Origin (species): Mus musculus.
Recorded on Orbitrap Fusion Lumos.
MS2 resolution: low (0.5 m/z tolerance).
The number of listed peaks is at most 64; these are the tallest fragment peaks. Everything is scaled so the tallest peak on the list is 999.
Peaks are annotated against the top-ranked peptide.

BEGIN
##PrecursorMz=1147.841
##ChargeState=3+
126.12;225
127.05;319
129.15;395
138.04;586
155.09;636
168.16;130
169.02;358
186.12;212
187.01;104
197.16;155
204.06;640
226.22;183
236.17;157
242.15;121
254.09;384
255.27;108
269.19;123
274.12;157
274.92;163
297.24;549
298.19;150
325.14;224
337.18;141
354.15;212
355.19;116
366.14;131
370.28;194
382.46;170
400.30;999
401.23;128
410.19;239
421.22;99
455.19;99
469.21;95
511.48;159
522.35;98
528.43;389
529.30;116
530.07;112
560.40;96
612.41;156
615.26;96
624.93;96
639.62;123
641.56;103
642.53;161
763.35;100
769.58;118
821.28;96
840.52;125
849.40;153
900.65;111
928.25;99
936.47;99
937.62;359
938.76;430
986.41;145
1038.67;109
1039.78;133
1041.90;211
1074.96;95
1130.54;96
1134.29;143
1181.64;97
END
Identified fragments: none
Putative IDs: unassigned
Measured neutral mass: 3440.501 Da